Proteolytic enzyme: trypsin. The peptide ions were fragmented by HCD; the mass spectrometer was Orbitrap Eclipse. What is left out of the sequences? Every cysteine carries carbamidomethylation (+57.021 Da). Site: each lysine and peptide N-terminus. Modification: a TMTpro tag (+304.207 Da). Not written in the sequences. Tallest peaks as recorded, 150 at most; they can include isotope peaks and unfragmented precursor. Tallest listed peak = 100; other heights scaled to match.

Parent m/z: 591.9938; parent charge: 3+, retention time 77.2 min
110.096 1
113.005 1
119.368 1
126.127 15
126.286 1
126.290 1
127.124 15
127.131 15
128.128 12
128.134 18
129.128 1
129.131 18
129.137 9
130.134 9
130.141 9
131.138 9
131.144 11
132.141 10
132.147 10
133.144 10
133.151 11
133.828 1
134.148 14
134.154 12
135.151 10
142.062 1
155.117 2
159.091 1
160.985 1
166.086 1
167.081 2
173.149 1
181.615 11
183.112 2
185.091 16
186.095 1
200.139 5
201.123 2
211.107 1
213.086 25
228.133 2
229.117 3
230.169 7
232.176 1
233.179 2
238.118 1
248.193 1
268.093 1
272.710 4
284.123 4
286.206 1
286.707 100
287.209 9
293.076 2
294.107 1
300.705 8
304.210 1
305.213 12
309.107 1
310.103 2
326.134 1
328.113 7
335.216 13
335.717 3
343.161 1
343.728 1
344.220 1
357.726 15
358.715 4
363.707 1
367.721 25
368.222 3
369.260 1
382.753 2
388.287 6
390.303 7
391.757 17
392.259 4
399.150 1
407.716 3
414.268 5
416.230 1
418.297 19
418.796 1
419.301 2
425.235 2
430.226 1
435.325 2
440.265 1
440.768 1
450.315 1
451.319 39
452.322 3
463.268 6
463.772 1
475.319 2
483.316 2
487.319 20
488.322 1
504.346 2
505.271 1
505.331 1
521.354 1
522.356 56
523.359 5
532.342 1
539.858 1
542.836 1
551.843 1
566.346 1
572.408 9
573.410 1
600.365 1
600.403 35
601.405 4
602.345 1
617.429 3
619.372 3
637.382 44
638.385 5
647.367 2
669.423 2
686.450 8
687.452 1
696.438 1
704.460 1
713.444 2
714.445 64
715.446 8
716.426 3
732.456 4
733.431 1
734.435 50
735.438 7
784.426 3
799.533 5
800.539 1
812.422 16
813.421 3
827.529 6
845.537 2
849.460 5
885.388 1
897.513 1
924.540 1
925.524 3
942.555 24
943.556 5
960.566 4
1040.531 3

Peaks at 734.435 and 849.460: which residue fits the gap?
The step is 115.025; aspartate (D) has residue mass 115.027 and matches it.

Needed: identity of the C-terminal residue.
The residue is lysine (K).

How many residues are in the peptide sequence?
Number of residues: 10.

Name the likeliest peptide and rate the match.
- LS[Phospho]LNIDPDAK	0.99

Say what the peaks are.
tag reporter = 126.127, tag reporter = 127.124, tag reporter = 127.131, tag reporter = 128.128, tag reporter = 128.134, tag reporter = 129.128, tag reporter = 129.131, tag reporter = 129.137, tag reporter = 130.134, tag reporter = 130.141, tag reporter = 131.138, tag reporter = 131.144, tag reporter = 132.141, tag reporter = 132.147, tag reporter = 133.144, tag reporter = 133.151, tag reporter = 134.148, tag reporter = 134.154, tag reporter = 135.151, int. DP-CO = 185.091, int. DP-CO M+1 = 186.095, int. LN-CO = 200.139, int. ID-CO = 201.123, int. DP = 213.086, int. LN = 228.133, int. ID = 229.117, int. PDA = 284.123, whole tag = 305.213, int. DPD = 328.113, int. NID = 343.161, y4-H2O++ = 358.715, y4++ = 367.721, y4++ M+1 = 368.222, a1+ = 390.303, int. DPDA = 399.150, y5-H2O++ = 416.230, b1+ = 418.297, b1+ M+1 = 419.301, y5++ = 425.235, y1+ = 451.319, y1+ M+1 = 452.322, b2-H3PO4+ = 487.319, b2-H3PO4+ M+1 = 488.322, y2-H2O+ = 504.346, y2-NH3+ = 505.331, y2+ = 522.356, y2+ M+1 = 523.359, b3-H3PO4+ = 600.403, b3-H3PO4+ M+1 = 601.405, y3-H2O+ = 619.372, y3+ = 637.382, y3+ M+1 = 638.385, b4-H3PO4+ = 714.445, b4-H3PO4+ M+1 = 715.446, y4-H2O+ = 716.426, y4+ = 734.435, y4+ M+1 = 735.438, a4+ = 784.426, b4+ = 812.422, b4+ M+1 = 813.421, b5-H3PO4+ = 827.529, y5+ = 849.460, b6-H3PO4+ = 942.555, b6-H3PO4+ M+1 = 943.556, b6+ = 1040.531

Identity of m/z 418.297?
The peak at m/z 418.297 is the ion b1+, which here means the first residue (L), charge 1+.

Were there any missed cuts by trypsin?
Missed cleavages: none.

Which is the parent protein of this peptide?
Endoplasmin (HSP90B1, P14625), residues 745 to 754.

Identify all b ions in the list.
b1, b4 and b6.